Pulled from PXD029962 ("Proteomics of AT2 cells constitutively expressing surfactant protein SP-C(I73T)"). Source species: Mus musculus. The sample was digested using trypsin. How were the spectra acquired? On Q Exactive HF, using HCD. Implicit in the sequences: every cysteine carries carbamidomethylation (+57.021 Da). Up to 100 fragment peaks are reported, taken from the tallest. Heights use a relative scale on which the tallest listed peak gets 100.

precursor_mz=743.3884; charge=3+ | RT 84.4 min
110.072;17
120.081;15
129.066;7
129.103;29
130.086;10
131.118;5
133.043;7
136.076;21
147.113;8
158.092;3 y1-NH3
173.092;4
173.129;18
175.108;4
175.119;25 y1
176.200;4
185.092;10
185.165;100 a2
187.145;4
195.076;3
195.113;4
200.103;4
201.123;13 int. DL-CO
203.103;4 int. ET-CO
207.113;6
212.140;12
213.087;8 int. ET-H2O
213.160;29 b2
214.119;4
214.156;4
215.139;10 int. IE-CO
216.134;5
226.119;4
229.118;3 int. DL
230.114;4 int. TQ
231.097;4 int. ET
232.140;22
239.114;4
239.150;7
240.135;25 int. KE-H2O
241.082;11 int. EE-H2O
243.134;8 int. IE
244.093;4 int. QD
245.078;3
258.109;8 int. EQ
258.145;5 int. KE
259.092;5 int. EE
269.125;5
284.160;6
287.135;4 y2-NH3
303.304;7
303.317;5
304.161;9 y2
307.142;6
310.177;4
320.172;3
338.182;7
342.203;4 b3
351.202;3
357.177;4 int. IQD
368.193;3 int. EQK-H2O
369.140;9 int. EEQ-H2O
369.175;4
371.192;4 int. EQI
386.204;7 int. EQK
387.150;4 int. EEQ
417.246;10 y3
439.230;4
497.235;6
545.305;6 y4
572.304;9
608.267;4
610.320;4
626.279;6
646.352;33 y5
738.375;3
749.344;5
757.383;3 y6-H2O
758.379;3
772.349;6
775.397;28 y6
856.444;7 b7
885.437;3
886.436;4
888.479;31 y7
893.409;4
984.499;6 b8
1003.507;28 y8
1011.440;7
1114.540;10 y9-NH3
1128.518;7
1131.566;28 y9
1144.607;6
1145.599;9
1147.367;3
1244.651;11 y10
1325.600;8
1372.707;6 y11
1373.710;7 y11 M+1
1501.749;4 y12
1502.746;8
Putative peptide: VIEEQKEQIQDLETQIER
Match confidence: 0.99
Error: +4.6 ppm
Bond coverage: 14 of 17
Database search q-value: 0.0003
Protein match: A-kinase anchor protein 9 (Akap9, Q70FJ1)
Location: 2276-2293
Organism: Mus musculus
Precursor neutral mass: 2227.143 Da
Residues whose order the peaks leave open: V1-I2, E4-K6